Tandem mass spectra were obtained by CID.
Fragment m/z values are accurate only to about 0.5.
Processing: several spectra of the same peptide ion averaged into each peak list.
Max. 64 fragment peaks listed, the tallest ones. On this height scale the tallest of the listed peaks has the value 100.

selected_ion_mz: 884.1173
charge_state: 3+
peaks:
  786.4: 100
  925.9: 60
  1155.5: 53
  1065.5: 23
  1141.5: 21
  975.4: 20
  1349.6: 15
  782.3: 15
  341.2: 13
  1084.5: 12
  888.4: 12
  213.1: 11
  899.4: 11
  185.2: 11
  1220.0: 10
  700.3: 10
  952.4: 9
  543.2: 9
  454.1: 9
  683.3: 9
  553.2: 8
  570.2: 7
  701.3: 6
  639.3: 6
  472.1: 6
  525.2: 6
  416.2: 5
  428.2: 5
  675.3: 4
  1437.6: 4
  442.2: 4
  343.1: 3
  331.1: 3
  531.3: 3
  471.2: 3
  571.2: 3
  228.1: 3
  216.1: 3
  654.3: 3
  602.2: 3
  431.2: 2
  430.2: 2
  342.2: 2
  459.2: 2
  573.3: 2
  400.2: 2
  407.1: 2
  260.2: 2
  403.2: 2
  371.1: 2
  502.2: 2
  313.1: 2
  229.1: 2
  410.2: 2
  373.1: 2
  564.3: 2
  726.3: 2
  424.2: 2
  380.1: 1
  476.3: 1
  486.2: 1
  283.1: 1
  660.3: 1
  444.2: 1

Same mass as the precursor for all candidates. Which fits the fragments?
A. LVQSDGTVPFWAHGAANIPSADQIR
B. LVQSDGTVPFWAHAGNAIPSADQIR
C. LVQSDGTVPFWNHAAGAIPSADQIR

Candidate B. Matches (b and y ions) = 17 for A, 20 for B and 16 for C.

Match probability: 99%
Identified fragments:
185.2  a2
213.1  b2
341.2  b3
400.2  a4
416.2  y3
428.2  b4
525.2  b5-H2O
531.3  y4
543.2  b5
602.2  y5
675.3  y13++
683.3  b7-H2O
782.3  b8-H2O
786.4  y7
899.4  y8
925.9  y17++
952.4  y9-H2O
975.4  y18++
1084.5  y10
1141.5  y11
1155.5  y22++
1220.0  y23++
1349.6  y13